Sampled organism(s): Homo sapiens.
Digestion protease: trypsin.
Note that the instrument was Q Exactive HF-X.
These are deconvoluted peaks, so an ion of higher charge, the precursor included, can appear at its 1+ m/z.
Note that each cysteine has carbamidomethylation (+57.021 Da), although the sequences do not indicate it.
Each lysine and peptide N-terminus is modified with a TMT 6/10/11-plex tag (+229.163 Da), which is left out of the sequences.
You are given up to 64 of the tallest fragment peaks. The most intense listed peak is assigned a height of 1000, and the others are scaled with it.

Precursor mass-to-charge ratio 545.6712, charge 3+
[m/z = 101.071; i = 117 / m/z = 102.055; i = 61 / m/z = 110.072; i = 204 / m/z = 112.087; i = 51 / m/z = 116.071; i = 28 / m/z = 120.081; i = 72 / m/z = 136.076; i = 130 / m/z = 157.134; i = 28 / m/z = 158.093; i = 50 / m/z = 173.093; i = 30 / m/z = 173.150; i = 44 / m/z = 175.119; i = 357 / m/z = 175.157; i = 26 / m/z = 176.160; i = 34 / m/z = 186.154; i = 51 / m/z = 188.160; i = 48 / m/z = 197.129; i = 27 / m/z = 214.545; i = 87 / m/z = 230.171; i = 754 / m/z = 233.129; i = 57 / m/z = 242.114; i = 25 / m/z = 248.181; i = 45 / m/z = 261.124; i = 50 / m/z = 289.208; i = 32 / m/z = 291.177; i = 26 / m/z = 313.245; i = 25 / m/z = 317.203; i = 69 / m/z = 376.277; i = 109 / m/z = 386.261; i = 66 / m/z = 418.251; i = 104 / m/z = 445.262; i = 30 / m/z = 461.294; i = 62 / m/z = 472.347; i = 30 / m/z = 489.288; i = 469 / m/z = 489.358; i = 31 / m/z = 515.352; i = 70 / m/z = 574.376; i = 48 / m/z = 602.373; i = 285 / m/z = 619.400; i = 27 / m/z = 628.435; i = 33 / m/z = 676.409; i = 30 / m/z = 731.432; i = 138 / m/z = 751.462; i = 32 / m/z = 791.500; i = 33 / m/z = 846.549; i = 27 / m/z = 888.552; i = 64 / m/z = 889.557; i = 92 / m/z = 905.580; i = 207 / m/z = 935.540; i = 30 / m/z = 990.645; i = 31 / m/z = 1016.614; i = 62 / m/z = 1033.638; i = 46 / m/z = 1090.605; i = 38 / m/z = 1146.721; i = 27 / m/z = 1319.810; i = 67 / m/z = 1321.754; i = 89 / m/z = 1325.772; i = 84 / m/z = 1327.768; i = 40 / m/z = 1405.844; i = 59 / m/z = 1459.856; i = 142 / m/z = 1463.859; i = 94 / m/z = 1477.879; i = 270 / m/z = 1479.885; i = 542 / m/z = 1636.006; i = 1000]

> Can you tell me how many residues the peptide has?
Number of residues: 10.

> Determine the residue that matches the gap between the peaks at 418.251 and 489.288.
The distance between the peaks is 71.037, which fits the residue mass of alanine (A), 71.037.

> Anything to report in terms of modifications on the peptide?
Negative.

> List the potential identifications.
  STALQPYIKR 0.99

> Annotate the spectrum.
imm(Q) 101.07
imm(R-NH3) 112.09
imm(Y) 136.08
y1-NH3 158.09
y1 175.12
tag ion 230.17
a1 289.21
b1 317.20
b2 418.25
a3 461.29
b3 489.29
y2-NH3 515.35
a4 574.38
b4 602.37
y3-NH3 628.44
y4-NH3 791.50
y5-NH3 888.55
y5 905.58
y6-NH3 1016.61
y6 1033.64
y7 1146.72

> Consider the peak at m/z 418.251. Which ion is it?
At m/z 418.251 the ion is b2, which denotes the first 2 residues (ST), charge 1+.

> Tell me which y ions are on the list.
y1, y5, y6 and y7.

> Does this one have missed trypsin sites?
Cleavage was missed after K9, for a total of 1.

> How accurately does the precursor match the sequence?
Expected m/z 545.6713; deviation -0.2 ppm.